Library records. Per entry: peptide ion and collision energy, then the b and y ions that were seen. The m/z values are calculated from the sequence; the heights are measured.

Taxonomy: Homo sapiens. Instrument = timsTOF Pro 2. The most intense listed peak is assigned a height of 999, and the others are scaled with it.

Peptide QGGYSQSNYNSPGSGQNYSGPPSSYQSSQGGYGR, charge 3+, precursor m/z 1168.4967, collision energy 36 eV
232.140	441	y2
406.172	409	b4
452.225	272	y4
493.204	279	b5
509.247	383	y5
621.263	71	b6
637.305	188	y6
724.337	285	y7
735.834	999	y14 2+
764.345	331	y15 2+
807.861	474	y16 2+
811.369	506	y8
822.338	474	b8
889.392	227	y17 2+
939.428	175	y9
946.414	344	y18 2+
985.401	221	b9
1010.443	409	y19 2+
1038.954	266	y20 2+
1082.470	149	y21 2+
1099.444	298	b10
1159.507	396	y23 2+
1186.476	363	b11
1189.523	78	y11
1203.023	402	y24 2+
1260.045	240	y25 2+
1398.598	65	y27 2+
1470.661	188	y14
1527.682	65	y15

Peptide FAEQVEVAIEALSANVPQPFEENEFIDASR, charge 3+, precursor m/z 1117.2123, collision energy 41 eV
448.215	444	y4
575.282	999	b5
874.430	708	b8
987.515	139	b9
1116.557	805	b10
1117.540	153	y20 2+

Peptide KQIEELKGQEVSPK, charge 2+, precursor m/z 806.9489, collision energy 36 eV
559.309	450	y5
741.414	960	b6
744.389	901	y7
985.568	999	y9
1114.610	215	y10
1243.653	901	y11
1369.732	196	b12

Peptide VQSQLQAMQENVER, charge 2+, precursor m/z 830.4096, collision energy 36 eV
228.134	593	b2
315.166	581	b3
403.230	627	y3
443.225	116	b4
556.309	976	b5
646.315	859	y5
684.367	128	b6
755.405	697	b7
774.374	546	y6
886.445	999	b8
905.415	302	y7
976.452	290	y8
1104.510	639	y9
1217.594	128	y10
1345.653	256	y11
1356.658	128	b12
1432.685	523	y12

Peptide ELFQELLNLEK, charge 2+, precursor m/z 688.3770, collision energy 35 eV
243.134	390	b2
276.155	269	y2
389.239	329	y3
390.202	137	b3
503.282	565	y4
518.261	225	b4
616.366	401	y5
647.304	478	b5
729.451	296	y6
760.388	280	b6
858.493	999	y7
873.472	340	b7
986.552	395	y8
987.515	384	b8
1100.599	230	b9
1133.620	582	y9

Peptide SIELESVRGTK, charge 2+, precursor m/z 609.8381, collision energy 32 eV
305.182	486	y3
330.166	500	b3
443.250	319	b4
461.283	590	y4
560.352	76	y5
572.293	243	b5
647.383	444	y6
659.325	409	b6
758.393	638	b7
776.426	999	y7
889.510	624	y8
914.494	201	b8
971.516	153	b9
1018.553	416	y9
1072.563	437	b10

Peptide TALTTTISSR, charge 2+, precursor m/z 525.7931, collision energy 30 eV
262.151	60	y2
286.176	171	b3
349.183	109	y3
387.224	84	b4
462.267	136	y4
563.315	463	y5
664.362	634	y6
765.410	999	y7
876.467	84	b9
878.494	337	y8
949.531	58	y9

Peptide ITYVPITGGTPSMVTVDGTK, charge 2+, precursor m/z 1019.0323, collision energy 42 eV
215.139	106	b2
248.160	91	y2
305.182	60	y3
378.202	585	b3
420.209	79	y4
477.271	999	b4
519.277	75	y5
574.324	101	b5
620.325	164	y6
687.408	316	b6
719.393	91	y7
788.455	186	b7
845.477	149	b8
850.434	67	y8
902.498	95	b9
937.466	46	y9
1003.546	138	b10
1034.519	271	y10
1100.599	60	b11
1135.566	67	y11
1187.631	84	b12
1192.588	106	y12
1249.609	194	y13
1318.671	14	b13
1350.657	144	y14
1417.740	67	b14
1463.741	29	y15
1560.794	253	y16
1659.862	64	y17

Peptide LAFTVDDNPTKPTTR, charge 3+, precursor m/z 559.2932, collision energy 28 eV
332.197	199	b3
377.214	346	y3
400.735	532	y7 2+
433.245	195	b4
457.756	402	y8 2+
474.267	342	y4
515.270	480	y9 2+
572.783	445	y10 2+
602.362	95	y5
622.318	999	y11 2+
647.340	156	b6
672.841	571	y12 2+
703.410	212	y6
746.376	627	y13 2+
781.894	619	y14 2+
800.462	99	y7
914.505	221	y8
1029.532	203	y9
1144.559	182	y10
1243.628	43	y11

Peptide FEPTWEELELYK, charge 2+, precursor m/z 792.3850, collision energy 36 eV
277.118	290	b2
552.303	230	y4
661.298	999	b5
665.387	729	y5
790.341	549	b6
794.429	340	y6
919.383	350	b7
923.472	899	y7
1109.551	619	y8
1210.599	390	y9
1274.594	250	b10
1307.652	460	y10